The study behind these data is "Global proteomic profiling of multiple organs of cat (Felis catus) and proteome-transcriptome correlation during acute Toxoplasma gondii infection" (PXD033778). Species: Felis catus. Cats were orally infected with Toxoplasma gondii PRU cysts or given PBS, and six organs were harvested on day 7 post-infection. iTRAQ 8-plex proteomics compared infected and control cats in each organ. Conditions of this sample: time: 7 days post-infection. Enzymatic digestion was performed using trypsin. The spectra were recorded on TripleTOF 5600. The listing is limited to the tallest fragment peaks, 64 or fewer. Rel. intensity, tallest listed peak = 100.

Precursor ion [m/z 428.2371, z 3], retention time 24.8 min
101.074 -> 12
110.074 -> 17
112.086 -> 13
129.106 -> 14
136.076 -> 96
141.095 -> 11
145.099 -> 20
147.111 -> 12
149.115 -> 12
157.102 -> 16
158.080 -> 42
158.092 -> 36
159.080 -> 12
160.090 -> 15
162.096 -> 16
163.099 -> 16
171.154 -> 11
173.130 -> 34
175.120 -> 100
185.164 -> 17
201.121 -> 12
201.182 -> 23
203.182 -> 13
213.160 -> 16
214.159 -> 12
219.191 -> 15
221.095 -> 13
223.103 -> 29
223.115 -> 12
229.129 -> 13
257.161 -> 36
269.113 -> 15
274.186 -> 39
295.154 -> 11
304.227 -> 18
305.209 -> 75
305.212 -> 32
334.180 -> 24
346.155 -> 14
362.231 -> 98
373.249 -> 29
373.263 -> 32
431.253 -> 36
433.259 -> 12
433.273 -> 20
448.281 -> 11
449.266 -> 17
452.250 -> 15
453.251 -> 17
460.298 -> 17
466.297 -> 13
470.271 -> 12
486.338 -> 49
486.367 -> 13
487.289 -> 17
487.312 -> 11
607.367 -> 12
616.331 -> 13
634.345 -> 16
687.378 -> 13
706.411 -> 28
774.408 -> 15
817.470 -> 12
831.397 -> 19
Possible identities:
- [iTRAQ8plex]-GFSAEQIAR (confidence 99%)
PTMs: an iTRAQ 8-plex tag on the N-terminus | Elemental formula: C49[13C]7H91N16[15N]O17 | Monoisotopic mass: 1281.6984 Da | Bond coverage: 5 of 8 | Protein match: Dolichyl-diphosphooligosaccharide--protein glycosyltransferase subunit MAGT1 (MAGT1, A0ABI7VSW2) | Measured neutral mass: 1281.689 Da
Peak labels:
112.086: imm(R-NH3)
158.092: y1-NH3
175.120: y1
229.129: y2-NH3
305.212: whole tag
362.231: b1
470.271: y4-NH3
616.331: y5
687.378: y6
774.408: y7